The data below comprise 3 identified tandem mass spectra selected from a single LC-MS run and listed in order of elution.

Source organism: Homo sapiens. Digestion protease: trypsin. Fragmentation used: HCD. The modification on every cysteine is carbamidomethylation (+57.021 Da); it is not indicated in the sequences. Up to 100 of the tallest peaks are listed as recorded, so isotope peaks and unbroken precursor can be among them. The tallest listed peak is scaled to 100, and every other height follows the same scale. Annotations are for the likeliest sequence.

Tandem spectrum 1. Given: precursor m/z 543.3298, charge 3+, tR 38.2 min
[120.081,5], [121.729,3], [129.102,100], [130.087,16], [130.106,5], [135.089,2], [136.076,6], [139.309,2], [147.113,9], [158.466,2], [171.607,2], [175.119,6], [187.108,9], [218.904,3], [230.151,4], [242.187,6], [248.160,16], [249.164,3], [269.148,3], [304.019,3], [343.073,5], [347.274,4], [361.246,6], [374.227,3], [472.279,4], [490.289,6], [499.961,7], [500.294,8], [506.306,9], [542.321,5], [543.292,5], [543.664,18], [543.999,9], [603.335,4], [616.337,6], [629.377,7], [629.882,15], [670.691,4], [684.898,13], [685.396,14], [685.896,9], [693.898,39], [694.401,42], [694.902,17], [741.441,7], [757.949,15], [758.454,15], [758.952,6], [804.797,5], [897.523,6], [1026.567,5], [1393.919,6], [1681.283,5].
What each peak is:
m/z 129.10: y1-H2O+
m/z 130.09: y1-NH3+
m/z 130.11: y1-H2O+ 13C
m/z 147.11: y1+
m/z 230.15: y2-H2O+
m/z 242.19: b2+
m/z 248.16: y2+
m/z 249.16: y2+ 13C
m/z 361.25: y3+
m/z 472.28: y4-H2O+
m/z 490.29: y4+
m/z 629.38: y10++
m/z 684.90: y11-H2O++
m/z 685.40: y11-NH3++
m/z 685.90: y11-NH3++ 13C
m/z 693.90: y11++
m/z 694.40: y11++ 13C
m/z 694.90: y11++ 13C2
m/z 741.44: b12++
m/z 757.95: y12++
m/z 758.45: y12++ 13C
m/z 758.95: y12++ 13C2
m/z 897.52: b7+
Leading candidate: LKELREQLKELTK (0.99)
Theoretical neutral mass: 1626.9669 Da
Order not fixed by the main ion series: L4-Q7, L8-K9

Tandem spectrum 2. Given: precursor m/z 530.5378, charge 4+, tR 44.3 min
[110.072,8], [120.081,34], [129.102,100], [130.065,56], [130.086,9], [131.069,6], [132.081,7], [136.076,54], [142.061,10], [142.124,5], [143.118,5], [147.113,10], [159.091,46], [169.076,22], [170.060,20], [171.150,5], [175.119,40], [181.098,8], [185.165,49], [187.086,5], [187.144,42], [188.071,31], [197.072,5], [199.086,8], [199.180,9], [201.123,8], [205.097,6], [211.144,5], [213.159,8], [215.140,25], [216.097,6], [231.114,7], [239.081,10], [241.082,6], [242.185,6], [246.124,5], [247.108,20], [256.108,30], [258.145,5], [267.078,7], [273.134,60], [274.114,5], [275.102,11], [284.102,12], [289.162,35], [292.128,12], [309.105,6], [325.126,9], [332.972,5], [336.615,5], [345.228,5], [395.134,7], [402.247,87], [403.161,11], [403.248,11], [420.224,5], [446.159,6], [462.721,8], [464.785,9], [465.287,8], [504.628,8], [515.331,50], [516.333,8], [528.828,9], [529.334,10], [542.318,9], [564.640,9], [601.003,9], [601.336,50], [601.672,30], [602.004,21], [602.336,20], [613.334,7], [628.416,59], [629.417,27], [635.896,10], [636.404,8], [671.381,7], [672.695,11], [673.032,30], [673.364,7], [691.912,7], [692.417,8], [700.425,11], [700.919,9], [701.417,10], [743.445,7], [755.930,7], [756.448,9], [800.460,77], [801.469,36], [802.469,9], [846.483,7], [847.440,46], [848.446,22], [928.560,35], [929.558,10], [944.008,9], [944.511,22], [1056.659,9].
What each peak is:
m/z 136.08: imm Y
m/z 159.09: imm W
m/z 175.12: y1+
m/z 273.13: a2+
m/z 284.10: b2-NH3+
m/z 289.16: y2+
m/z 402.25: y3+
m/z 403.25: y3+ 13C
m/z 464.79: y8++
m/z 465.29: y8++ 13C
m/z 515.33: y4+
m/z 516.33: y4+ 13C
m/z 528.83: y9++
m/z 529.33: y9++ 13C
m/z 628.42: y5+
m/z 629.42: y5+ 13C
m/z 635.90: y11++
m/z 691.91: y12-NH3++
m/z 692.42: y12-NH3++ 13C
m/z 700.43: y12++
m/z 743.45: y6+
m/z 755.93: y13-NH3++
m/z 800.46: y7+
m/z 801.47: y7+ 13C
m/z 802.47: y7+ 13C2
m/z 928.56: y8+
m/z 929.56: y8+ 13C
m/z 1056.66: y9+
Leading candidate: NWQYQETIKKGDLLLNR (0.98)
Theoretical neutral mass: 2118.1222 Da
Order not fixed by the main ion series: N1-Q5, T7-I8

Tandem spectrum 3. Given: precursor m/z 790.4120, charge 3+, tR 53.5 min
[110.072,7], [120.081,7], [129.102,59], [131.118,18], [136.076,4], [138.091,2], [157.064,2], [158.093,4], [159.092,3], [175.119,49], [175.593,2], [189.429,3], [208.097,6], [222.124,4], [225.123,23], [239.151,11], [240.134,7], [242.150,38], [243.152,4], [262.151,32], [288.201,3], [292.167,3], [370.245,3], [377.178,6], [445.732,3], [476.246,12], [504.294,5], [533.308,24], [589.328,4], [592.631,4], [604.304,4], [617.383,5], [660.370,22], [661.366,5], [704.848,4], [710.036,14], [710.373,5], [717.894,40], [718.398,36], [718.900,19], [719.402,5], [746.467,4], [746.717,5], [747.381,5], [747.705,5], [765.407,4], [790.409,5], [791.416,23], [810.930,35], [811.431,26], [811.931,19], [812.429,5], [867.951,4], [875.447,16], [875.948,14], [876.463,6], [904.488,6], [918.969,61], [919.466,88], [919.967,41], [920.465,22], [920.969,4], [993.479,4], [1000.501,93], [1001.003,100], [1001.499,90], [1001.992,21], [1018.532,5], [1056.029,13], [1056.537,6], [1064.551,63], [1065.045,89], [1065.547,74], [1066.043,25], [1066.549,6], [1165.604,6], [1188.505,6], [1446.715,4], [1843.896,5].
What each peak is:
m/z 120.08: imm F
m/z 136.08: imm Y
m/z 158.09: y1-NH3+
m/z 175.12: y1+
m/z 225.12: b2-NH3+
m/z 242.15: b2+
m/z 243.15: b2+ 13C
m/z 292.17: internal-KY
m/z 370.25: b3+
m/z 377.18: y3+
m/z 476.25: y4+
m/z 533.31: b4+
m/z 589.33: y5+
m/z 660.37: y6+
m/z 710.04: y18+++
m/z 710.37: y18+++ 13C
m/z 717.89: y12++
m/z 718.40: y12++ 13C
m/z 718.90: y12++ 13C2
m/z 719.40: y12++ 13C3
m/z 810.93: y14++
m/z 811.43: y14++ 13C
m/z 811.93: y14++ 13C2
m/z 812.43: y14++ 13C3
m/z 875.45: y15++
m/z 875.95: y15++ 13C
m/z 904.49: y8+
m/z 918.97: y16++
m/z 919.47: y16++ 13C
m/z 919.97: y16++ 13C2
m/z 920.47: y16++ 13C3
m/z 1000.50: y17++
m/z 1001.00: y17++ 13C
m/z 1001.50: y17++ 13C2
m/z 1018.53: y9+
m/z 1056.03: y18-NH3++
m/z 1056.54: y18-NH3++ 13C
m/z 1064.55: y18++
m/z 1065.05: y18++ 13C
m/z 1065.55: y18++ 13C2
m/z 1066.04: y18++ 13C3
m/z 1165.60: y10+
Leading candidate: IQKYSEGEIRFNLMAIVSDR (0.99)
Theoretical neutral mass: 2368.2209 Da
Order not fixed by the main ion series: I1-Q2, G7-E8, I9-R10, L13-M14, S18-D19